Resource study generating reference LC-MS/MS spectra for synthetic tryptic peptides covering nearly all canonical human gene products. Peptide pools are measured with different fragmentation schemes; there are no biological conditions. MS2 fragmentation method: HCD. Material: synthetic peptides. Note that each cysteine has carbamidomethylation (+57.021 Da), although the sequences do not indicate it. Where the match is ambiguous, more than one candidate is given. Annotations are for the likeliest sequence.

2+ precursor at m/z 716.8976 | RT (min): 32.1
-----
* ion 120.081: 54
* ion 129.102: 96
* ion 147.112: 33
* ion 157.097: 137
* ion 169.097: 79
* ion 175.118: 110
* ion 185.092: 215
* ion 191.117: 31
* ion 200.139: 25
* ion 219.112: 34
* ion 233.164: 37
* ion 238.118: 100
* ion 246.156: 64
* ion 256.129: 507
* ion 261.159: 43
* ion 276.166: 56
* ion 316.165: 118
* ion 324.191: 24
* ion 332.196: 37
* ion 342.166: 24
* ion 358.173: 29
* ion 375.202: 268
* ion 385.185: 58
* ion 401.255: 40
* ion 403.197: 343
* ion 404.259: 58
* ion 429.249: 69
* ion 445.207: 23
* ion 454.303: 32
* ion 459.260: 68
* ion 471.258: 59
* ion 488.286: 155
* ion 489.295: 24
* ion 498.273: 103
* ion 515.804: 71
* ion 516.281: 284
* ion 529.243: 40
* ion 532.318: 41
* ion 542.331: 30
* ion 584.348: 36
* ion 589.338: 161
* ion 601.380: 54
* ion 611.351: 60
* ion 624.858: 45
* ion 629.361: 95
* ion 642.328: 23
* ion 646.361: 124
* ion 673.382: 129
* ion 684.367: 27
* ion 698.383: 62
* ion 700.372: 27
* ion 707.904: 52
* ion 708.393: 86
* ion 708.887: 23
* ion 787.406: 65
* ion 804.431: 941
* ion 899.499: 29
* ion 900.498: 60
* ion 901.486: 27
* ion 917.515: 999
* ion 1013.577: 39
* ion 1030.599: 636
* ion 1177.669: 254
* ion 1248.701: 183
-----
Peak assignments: 120.081 -> imm(F) | 157.097 -> a2 | 169.097 -> PA internal | 175.118 -> y1 | 185.092 -> b2 | 191.117 -> AF-28 internal | 219.112 -> AF internal | 233.164 -> FL-28 internal | 238.118 -> b3-18 | 256.129 -> b3 | 261.159 -> FL internal | 276.166 -> y2 | 316.165 -> PAF internal | 332.196 -> AFL internal | 375.202 -> a4 | 385.185 -> b4-18 | 403.197 -> b4 | 404.259 -> y3 | 429.249 -> PAFL internal | 459.260 -> y8^2+ | 488.286 -> a5 | 498.273 -> b5-18 | 515.804 -> y9^2+ | 516.281 -> b5 | 532.318 -> y4 | 542.331 -> PAFLL internal | 589.338 -> y10^2+ | 611.351 -> b6-18 | 624.858 -> y11^2+ | 629.361 -> b6 | 646.361 -> y5 | 673.382 -> y12^2+ | 698.383 -> b7-18 | 700.372 -> y6-17 | 787.406 -> y7-17 | 804.431 -> y7 | 899.499 -> y8-18 | 917.515 -> y8 | 1013.577 -> y9-17 | 1030.599 -> y9 | 1177.669 -> y10 | 1248.701 -> y11
First choice: SPAFLLSANQKTR (99%)
Molecular formula: C63H105N19O19; Calculated monoisotopic mass: 1431.7834 Da; Mass error: -1.9 ppm; Share of listed intensity explained: 89%; Bond coverage: 11 of 12; Measured neutral mass: 1431.781 Da